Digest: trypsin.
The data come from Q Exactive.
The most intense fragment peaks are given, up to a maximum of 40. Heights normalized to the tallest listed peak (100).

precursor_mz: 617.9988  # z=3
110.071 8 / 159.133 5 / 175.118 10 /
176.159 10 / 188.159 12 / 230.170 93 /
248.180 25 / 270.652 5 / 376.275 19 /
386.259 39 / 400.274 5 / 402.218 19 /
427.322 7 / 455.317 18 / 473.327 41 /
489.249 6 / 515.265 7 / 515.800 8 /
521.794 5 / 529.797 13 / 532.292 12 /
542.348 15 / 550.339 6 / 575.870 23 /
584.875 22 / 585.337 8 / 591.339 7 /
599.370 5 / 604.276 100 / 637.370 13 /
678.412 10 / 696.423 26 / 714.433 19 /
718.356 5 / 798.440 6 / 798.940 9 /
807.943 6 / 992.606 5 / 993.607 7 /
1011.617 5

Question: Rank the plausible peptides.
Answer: [+229.1629]-GDSDPK[+229.1629]PGS[+79.9663]PK[+229.1629] [99%]

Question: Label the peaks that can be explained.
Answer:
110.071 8 n/a / 159.133 5 n/a / 175.118 10 n/a /
176.159 10 n/a / 188.159 12 n/a / 230.170 93 tag ion /
248.180 25 n/a / 270.652 5 n/a / 376.275 19 y1 /
386.259 39 n/a / 400.274 5 n/a / 402.218 19 b2 /
427.322 7 n/a / 455.317 18 y2-H2O / 473.327 41 y2 /
489.249 6 b3 / 515.265 7 n/a / 515.800 8 n/a /
521.794 5 n/a / 529.797 13 b6++ / 532.292 12 n/a /
542.348 15 y3-H3PO4 / 550.339 6 n/a / 575.870 23 y7-H3PO4++ /
584.875 22 n/a / 585.337 8 prec-H3PO4+++ / 591.339 7 n/a /
599.370 5 y4-H3PO4 / 604.276 100 b4 / 637.370 13 n/a /
678.412 10 n/a / 696.423 26 y5-H3PO4 / 714.433 19 n/a /
718.356 5 n/a / 798.440 6 n/a / 798.940 9 n/a /
807.943 6 n/a / 992.606 5 n/a / 993.607 7 n/a /
1011.617 5 n/a

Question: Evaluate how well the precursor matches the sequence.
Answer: The calculated value is m/z 617.9989, and the resulting error is -0.1 ppm.